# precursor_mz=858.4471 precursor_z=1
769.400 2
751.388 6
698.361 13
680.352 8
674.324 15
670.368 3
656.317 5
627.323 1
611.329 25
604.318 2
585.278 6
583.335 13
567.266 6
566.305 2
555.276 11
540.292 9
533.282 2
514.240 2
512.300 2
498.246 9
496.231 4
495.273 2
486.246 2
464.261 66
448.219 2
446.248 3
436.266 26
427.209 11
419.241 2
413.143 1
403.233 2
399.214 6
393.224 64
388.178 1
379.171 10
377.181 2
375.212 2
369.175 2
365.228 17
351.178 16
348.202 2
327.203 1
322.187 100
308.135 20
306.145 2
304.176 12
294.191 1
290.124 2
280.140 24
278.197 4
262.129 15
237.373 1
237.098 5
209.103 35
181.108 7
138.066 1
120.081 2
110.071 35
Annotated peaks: y7 (674.324); b3 (322.187); b4 (393.224); b5 (464.261); b6 (611.329); b7 (698.361); b8 (769.400); y4-H2O (377.181); y5-H2O (448.219); y7-H2O (656.317); b4-H2O (375.212); b5-H2O (446.248); b7-H2O (680.352); b8-H2O (751.388); a3 (294.191); a4 (365.228); a5 (436.266); a6 (583.335); a7 (670.368); int(AH-CO) (181.108); int(AH) (209.103); int(AHA) (280.140); int(AFS) (306.145); int(AHAA) (351.178); int(HAAF) (427.209); imm. H (110.071); imm. F (120.081)
Peptide call: LAHAAFSAA (99%)
Precursor mass error: +0.3 ppm
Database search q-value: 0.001
Protein's organism: Homo sapiens
Observed mass: 857.440 Da
Order not shown by the fragments: L1-A2

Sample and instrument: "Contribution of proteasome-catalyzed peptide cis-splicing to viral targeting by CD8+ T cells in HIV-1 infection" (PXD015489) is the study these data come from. Sample source (organism): Homo sapiens. The sample: strain: CD4.221 HLA-C*03:03 transfectant; material: B cell line cells; treatment: HIV-1 NL4-3 infection; extract: HLA class I-bound peptides (W6/32 immunoprecipitation). No protease was used to prepare these peptides. The instrument used was Orbitrap Fusion Lumos.